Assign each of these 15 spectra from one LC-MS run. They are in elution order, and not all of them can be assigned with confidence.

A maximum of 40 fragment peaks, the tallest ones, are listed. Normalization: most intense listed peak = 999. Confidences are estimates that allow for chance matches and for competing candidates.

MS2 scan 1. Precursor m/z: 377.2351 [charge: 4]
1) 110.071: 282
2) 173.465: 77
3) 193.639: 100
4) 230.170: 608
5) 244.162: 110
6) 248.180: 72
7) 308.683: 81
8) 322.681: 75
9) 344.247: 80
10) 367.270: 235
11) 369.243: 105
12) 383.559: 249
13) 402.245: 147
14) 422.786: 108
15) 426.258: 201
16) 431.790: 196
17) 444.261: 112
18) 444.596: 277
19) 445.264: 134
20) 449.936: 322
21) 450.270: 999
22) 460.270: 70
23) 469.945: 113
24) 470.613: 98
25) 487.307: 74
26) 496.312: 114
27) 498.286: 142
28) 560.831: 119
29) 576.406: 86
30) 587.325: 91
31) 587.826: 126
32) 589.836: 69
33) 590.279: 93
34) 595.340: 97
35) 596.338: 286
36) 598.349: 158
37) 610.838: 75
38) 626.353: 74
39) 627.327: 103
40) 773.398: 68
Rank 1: no confident match

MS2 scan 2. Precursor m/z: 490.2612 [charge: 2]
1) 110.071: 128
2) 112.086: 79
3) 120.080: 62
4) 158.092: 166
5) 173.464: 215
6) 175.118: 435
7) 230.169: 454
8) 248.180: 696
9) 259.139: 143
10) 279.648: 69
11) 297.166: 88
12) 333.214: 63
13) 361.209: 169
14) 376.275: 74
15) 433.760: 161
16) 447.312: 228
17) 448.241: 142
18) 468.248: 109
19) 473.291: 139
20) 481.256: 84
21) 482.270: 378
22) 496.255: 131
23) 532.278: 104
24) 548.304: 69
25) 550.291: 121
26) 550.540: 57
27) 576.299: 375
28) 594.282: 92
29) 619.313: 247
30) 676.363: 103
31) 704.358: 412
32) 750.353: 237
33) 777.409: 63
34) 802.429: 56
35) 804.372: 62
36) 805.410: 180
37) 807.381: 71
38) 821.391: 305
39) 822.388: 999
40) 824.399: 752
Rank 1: none found

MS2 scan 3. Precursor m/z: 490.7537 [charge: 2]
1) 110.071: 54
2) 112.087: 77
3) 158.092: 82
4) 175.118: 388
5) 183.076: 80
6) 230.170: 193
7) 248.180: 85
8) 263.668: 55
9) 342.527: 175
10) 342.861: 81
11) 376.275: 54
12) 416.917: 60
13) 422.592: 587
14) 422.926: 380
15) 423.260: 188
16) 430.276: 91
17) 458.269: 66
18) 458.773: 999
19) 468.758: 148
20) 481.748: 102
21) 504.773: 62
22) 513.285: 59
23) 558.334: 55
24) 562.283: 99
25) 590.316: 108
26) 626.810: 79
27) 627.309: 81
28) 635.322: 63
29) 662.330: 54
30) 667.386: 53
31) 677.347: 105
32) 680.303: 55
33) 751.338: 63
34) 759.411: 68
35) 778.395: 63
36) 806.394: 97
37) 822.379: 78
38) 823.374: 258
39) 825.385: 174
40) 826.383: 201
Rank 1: (tmt)-AASMSER [likely, 65%] or other [unlikely, 35%]
Peak identities: 175.118: y1; 680.303: y6; 590.316: b4; 677.347: b5; 806.394: b6; 158.092: y1-NH3; 778.395: a6; 481.748: prec-H2O(2+); 112.087: imm(R-NH3); 230.170: intact tag

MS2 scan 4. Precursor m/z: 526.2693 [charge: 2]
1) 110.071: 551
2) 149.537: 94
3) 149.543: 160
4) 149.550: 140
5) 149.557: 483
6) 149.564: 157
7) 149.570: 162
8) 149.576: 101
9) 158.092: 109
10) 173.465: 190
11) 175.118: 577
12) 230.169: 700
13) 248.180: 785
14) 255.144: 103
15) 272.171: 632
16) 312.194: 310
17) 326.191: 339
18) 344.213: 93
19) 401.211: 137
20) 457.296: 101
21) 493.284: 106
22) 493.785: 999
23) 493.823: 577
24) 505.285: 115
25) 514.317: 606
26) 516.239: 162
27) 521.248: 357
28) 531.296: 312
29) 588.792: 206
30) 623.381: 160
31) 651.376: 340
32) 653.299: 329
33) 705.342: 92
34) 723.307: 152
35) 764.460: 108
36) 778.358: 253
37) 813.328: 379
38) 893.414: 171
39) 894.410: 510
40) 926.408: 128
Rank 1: (tmt)-VSDSC(cam)VR [likely, 65%] or other [unlikely, 35%]
Peak identities: 175.118: y1; 521.248: y4; 723.307: y6; 531.296: b3; 778.358: b5; 158.092: y1-NH3; 230.169: intact tag

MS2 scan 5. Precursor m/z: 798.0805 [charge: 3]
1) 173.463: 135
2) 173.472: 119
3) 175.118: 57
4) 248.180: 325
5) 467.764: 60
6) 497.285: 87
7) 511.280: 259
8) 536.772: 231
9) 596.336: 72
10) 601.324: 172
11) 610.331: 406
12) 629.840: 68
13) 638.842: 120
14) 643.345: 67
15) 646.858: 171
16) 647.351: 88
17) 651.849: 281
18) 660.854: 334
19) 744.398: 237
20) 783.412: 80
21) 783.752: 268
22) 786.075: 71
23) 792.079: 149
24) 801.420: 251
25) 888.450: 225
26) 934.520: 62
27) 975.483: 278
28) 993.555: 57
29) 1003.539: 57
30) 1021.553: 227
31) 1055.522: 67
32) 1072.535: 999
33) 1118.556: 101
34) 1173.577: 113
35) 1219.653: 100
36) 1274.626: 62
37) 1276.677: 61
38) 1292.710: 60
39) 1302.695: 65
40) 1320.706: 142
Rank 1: none found

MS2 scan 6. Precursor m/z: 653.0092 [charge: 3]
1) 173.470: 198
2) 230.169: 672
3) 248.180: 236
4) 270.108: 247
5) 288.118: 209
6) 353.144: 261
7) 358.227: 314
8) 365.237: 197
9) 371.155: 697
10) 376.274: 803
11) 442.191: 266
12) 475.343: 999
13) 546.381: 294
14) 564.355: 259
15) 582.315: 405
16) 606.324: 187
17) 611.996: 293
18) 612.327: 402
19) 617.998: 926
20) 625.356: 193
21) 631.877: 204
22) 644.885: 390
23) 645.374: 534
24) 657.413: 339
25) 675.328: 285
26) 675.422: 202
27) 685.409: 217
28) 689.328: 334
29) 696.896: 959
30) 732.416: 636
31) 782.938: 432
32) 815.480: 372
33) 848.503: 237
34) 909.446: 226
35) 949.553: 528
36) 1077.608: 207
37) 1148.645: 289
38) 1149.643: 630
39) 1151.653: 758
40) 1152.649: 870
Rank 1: unassigned

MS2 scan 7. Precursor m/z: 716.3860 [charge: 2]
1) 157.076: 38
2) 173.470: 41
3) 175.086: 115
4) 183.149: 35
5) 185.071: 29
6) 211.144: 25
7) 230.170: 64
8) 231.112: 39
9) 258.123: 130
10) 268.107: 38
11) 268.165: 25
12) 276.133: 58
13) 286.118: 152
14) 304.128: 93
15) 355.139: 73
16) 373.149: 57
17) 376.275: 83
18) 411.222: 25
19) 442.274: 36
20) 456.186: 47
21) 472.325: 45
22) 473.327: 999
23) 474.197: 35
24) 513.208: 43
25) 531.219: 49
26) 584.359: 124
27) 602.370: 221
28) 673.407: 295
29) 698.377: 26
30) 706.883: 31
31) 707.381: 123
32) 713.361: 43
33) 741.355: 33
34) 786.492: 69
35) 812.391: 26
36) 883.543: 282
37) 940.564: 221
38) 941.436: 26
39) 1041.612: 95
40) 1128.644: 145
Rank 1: none found

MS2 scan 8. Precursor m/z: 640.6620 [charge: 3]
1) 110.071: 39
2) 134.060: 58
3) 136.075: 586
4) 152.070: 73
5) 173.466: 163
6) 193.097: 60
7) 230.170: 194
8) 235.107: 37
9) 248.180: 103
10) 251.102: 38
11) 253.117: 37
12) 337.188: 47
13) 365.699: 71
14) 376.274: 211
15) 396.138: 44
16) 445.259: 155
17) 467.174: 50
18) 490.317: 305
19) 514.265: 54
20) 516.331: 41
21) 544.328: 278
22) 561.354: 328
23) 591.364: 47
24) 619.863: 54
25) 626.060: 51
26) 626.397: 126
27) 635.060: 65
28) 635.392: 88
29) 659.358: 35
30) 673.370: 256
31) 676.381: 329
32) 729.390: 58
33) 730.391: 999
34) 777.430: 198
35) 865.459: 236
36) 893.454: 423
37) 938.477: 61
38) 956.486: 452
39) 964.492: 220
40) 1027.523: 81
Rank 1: unassigned

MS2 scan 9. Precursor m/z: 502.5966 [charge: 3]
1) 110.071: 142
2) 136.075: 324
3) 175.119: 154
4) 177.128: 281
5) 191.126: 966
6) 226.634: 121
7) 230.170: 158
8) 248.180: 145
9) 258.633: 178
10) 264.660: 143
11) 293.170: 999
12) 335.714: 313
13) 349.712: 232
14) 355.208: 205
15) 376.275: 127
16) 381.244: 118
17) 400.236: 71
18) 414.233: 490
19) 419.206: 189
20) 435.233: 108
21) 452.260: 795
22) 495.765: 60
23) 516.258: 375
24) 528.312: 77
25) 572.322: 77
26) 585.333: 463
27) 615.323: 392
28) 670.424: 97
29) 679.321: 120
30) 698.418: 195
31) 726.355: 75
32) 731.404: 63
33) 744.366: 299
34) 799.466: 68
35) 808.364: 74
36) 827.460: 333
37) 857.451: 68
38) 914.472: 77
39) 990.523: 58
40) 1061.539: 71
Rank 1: unknown

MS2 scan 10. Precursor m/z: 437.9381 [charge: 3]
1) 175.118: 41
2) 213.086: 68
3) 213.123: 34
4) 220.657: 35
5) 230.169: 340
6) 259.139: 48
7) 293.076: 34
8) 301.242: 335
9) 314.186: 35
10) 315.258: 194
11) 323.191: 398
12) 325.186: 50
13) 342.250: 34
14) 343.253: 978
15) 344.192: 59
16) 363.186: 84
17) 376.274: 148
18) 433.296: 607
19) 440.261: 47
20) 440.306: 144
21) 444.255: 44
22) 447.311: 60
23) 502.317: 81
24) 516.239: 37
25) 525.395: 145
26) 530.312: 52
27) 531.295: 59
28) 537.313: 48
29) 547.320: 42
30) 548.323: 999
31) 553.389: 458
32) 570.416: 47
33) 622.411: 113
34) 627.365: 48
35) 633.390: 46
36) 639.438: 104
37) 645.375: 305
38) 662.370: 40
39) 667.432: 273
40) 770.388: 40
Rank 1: unidentified

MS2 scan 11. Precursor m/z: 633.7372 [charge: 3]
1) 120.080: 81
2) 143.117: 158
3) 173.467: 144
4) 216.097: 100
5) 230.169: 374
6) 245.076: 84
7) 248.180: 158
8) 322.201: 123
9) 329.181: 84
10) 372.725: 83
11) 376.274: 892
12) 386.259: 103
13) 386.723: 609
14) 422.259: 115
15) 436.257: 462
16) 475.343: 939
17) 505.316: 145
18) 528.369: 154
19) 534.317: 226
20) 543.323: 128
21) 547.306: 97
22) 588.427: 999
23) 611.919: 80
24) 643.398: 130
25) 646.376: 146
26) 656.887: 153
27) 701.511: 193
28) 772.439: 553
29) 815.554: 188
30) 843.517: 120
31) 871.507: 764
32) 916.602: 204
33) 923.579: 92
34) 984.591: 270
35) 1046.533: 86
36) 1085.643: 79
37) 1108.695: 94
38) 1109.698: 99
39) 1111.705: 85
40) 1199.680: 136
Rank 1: none found

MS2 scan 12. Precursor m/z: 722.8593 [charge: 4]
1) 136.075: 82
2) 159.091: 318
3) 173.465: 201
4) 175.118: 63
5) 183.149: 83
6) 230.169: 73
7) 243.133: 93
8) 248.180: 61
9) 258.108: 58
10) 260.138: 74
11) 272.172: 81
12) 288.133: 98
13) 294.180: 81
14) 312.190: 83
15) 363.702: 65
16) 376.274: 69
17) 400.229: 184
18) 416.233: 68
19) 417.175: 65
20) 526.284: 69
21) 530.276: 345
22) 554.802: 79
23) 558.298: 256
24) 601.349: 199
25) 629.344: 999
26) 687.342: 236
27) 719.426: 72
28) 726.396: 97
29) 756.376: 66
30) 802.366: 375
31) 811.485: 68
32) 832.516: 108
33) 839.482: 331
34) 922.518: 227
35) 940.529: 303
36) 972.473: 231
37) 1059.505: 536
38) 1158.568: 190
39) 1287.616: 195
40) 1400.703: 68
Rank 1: no confident match

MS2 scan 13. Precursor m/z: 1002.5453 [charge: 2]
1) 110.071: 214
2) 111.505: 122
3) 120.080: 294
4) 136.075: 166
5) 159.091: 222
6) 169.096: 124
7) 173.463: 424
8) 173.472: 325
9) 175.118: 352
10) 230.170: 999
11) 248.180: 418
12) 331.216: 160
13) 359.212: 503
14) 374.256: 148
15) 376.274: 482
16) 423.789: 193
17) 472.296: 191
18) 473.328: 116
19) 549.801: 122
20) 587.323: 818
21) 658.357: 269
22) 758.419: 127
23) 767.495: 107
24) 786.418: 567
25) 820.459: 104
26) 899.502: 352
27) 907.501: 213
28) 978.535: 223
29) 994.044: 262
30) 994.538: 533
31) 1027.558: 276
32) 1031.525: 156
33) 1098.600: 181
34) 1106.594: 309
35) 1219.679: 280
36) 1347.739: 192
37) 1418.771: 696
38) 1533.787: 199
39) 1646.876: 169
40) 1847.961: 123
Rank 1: unidentified

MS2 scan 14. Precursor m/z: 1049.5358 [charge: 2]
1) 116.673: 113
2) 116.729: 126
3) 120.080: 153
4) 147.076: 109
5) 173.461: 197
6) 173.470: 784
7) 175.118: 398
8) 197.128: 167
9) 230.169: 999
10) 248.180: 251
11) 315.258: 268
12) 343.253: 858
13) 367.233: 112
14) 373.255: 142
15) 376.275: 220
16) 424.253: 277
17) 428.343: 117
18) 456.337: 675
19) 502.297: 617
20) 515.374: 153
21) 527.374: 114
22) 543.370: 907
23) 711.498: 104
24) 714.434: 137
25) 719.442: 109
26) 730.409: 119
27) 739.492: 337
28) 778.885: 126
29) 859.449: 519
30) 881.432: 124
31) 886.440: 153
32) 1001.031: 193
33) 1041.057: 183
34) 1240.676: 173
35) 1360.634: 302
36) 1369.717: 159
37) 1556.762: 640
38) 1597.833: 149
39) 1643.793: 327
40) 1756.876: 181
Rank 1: no peptide assigned

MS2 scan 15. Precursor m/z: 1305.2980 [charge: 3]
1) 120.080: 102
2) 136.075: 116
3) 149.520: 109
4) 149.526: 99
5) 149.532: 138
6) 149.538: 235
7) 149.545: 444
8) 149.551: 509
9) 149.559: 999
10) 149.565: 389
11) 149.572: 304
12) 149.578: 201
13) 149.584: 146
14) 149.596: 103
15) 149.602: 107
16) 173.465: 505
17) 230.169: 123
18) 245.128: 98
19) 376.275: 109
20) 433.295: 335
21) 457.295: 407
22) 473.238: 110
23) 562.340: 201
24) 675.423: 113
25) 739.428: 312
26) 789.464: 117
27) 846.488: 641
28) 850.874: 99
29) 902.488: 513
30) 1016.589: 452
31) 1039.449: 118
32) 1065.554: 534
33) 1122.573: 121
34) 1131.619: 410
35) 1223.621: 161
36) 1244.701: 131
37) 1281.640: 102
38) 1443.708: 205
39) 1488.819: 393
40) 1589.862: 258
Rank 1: no peptide assigned

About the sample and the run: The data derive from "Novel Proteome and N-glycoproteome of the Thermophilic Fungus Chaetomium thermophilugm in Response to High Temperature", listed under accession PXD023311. Species: Thermochaetoides thermophila. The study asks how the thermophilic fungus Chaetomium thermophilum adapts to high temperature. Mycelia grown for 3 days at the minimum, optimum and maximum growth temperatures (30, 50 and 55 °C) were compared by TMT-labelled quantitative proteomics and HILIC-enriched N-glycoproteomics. Sample details: strain: CGMCC 3.17990; material: mycelium; medium: CCM medium; time: 3 days growth; temperature: 30, 50 and 55 °C mixed in one TMT set; fraction: 11. Proteins were cut into peptides with trypsin. Spectra were recorded on Q Exactive Plus using HCD fragmentation.